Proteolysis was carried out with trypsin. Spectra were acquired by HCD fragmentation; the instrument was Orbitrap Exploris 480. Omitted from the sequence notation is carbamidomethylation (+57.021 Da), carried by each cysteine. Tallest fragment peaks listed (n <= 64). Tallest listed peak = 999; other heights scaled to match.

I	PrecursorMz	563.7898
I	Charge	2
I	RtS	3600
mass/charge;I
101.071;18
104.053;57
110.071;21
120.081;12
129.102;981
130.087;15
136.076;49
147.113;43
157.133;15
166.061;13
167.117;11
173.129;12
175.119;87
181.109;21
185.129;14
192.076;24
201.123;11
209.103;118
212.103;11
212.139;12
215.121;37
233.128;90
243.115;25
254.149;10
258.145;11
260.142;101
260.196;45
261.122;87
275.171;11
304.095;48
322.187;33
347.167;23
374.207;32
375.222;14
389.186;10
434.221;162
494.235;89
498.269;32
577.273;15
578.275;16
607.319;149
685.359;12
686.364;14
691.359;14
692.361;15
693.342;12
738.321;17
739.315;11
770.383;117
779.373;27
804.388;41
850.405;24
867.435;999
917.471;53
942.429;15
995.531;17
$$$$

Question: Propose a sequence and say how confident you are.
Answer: MKPYIFGDR
Certainty: high, 99%

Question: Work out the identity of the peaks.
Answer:
immonium M	104.053
immonium F	120.081
immonium Y	136.076
y1	175.119
int PY-CO	233.128
b2-NH3	243.115
b2	260.142
int PY	261.122
y3	347.167
int PYI	374.207
y7(2+)	434.221
y4	494.235
y8(2+)	498.269
y5	607.319
y6	770.383
y7-NH3	850.405
y7	867.435
y8	995.531

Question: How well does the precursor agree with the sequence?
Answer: Compared with the calculated m/z (563.7893), the error amounts to +0.8 ppm.